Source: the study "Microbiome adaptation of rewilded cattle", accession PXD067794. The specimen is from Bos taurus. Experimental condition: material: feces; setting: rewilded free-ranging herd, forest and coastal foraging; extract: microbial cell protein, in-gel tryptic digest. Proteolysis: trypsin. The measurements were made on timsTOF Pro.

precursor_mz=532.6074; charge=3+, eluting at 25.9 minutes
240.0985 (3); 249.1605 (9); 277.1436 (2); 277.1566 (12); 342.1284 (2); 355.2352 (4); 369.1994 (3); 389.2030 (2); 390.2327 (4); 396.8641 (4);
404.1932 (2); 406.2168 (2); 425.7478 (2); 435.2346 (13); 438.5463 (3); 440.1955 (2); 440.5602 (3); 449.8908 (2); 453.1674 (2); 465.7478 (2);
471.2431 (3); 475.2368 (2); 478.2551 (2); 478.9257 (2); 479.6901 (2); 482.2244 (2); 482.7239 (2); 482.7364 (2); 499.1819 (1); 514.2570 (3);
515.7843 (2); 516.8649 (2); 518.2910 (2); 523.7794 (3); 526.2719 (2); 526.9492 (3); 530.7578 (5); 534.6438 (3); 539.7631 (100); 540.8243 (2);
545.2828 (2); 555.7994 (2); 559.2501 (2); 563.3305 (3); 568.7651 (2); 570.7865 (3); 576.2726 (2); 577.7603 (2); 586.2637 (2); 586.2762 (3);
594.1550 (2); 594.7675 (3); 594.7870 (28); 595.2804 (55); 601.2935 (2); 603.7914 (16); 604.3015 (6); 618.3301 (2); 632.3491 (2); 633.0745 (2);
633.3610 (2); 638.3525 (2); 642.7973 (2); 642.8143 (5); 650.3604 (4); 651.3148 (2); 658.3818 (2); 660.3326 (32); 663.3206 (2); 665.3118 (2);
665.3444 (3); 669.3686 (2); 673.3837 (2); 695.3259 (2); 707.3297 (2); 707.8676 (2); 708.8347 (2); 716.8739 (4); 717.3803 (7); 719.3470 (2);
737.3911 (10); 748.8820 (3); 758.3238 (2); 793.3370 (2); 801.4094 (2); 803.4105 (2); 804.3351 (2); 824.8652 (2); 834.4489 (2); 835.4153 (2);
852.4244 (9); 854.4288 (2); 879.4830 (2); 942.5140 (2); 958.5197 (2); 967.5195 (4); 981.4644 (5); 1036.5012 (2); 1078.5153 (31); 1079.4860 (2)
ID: YLIQPEDSSKPYR, 0.99
Chemical formula: C72H110N18O23
Theoretical neutral mass: 1594.7991 Da
Matched intensity: 69%
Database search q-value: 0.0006
Protein match: Fibrinogen beta chain (FGB, P02676)
Protein positions: 232-244
Protein's organism: Bos taurus
Observed mass: 1594.800 Da
Residues the ladder does not order: P11-R13
Explained peaks: 435.2346 y3, 563.3305 y4, 650.3604 y5, 737.3911 y6, 369.1994 y6++, 852.4244 y7, 981.4644 y8, 1078.5153 y9, 539.7631 y9++, 603.7914 y10++, 660.3326 y11++, 440.5602 y11+++, 716.8739 y12++, 478.2551 y12+++, 277.1566 b2, 518.2910 b4, 632.3491 y5-H2O, 482.2244 y8-H2O++, 482.7239 y8-NH3++, 530.7578 y9-H2O++, 594.7870 y10-H2O++, 595.2804 y10-NH3++, 707.8676 y12-H2O++, 249.1605 a2, 342.1284 internal PED, 355.2352 internal LIQ, 717.3803 y12++ isotope